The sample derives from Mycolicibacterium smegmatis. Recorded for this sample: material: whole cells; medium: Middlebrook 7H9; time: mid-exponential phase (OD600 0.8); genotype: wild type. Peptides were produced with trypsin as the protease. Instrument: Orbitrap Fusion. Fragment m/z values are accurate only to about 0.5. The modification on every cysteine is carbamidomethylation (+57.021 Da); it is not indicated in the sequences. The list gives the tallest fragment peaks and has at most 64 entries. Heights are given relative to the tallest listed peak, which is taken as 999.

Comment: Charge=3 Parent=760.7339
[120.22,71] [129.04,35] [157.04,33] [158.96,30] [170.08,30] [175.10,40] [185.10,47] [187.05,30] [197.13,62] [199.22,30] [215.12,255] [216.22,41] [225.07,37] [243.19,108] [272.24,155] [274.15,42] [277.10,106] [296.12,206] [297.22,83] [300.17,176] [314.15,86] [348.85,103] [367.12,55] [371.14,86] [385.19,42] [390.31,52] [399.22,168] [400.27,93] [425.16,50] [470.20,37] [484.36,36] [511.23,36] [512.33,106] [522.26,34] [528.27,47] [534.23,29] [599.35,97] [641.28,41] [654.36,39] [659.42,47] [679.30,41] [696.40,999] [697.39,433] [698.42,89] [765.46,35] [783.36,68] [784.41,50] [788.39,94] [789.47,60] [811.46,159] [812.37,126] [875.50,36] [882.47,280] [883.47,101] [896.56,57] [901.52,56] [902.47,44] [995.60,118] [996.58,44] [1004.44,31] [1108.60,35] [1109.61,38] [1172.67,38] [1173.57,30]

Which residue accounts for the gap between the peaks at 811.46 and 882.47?
The gap is 71.01, which matches alanine (A), residue mass 71.04.

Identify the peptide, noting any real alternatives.
EIAAPSDVIFELIADPAQQPR
Confidence: very high

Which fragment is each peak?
[(175.10, "y1"), (272.24, "y2"), (400.27, "y3"), (528.27, "y4"), (599.35, "y5"), (300.17, "y5(2+)"), (696.40, "y6"), (348.85, "y6(2+)"), (811.46, "y7"), (882.47, "y8"), (995.60, "y9"), (1108.60, "y10"), (243.19, "b2"), (314.15, "b3"), (385.19, "b4"), (783.36, "b8"), (896.56, "b9"), (522.26, "b10(2+)"), (1172.67, "b11"), (225.07, "b2-H2O"), (296.12, "b3-H2O"), (765.46, "b8-H2O"), (215.12, "a2"), (120.22, "imm. F"), (697.39, "y6+i"), (883.47, "y8+i"), (996.58, "y9+i"), (1173.57, "b11+i")]

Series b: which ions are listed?
b2, b3, b4, b8, b9, b10 and b11.

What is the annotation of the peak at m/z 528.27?
m/z 528.27 = y4; the last 4 residues (QQPR), charge 1+.

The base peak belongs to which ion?
The signal at m/z 696.40 is annotated y6: the last 6 residues (PAQQPR), charge 1+.